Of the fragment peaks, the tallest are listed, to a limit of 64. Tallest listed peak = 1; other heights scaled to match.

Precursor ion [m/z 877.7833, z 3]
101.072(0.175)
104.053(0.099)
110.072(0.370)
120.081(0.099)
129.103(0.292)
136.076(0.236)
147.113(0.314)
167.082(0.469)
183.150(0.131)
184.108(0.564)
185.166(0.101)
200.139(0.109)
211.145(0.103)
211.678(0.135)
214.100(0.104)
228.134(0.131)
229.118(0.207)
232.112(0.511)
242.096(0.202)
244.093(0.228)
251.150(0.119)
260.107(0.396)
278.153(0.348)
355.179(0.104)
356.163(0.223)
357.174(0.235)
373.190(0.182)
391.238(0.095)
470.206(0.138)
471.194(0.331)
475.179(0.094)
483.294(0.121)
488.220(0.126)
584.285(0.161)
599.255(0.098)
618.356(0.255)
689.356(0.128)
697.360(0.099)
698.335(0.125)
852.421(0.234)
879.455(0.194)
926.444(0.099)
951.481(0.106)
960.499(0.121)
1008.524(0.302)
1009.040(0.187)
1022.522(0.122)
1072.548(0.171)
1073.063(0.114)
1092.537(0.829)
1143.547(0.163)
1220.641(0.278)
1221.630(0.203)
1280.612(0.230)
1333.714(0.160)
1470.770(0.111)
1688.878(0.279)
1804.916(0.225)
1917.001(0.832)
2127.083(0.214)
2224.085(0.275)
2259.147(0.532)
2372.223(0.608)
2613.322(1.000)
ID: QMLDQVLDAFHIKPDFDLNIMK (very high, 99%)
Mods: none
Elemental formula: C119H187N29O34S2
Matched intensity: 69%
Backbone bonds with an ion: 15 of 21
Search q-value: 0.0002
Precursor neutral mass: 2630.328 Da
Fragment annotation:
- 101.072: a1
- 104.053: M immonium
- 110.072: H immonium
- 120.081: F immonium
- 129.103: y1-H2O
- 147.113: y1
- 200.139: QV-CO internal
- 228.134: QV internal
- 229.118: LD internal
- 232.112: a2
- 242.096: b2-H2O
- 244.093: DQ internal
- 251.150: HI internal
- 260.107: b2
- 278.153: y2
- 355.179: b3-H2O
- 356.163: b3-NH3
- 357.174: LDQ internal
- 373.190: b3
- 391.238: y3
- 470.206: b4-H2O
- 471.194: b4-NH3
- 475.179: PDFD internal
- 488.220: b4
- 599.255: b5-NH3
- 618.356: y5
- 697.360: b12-H2O 2+
- 926.444: b8-NH3
- 1008.524: y17 2+
- 1072.548: y18 2+
- 1092.537: y9
- 1143.547: b10-H2O
- 1220.641: y10
- 1280.612: b11-H2O
- 1333.714: y11
- 1470.770: y12
- 1688.878: y14
- 1917.001: y16
- 2127.083: b18
- 2224.085: b19-NH3
- 2259.147: y19
- 2372.223: y20

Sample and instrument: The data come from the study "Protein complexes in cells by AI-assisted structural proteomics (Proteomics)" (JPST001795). The analysed material came from Bacillus subtilis subsp. subtilis str. 168. Recorded for this sample: strain: 168. The proteins had been digested by trypsin. Spectra from Q Exactive.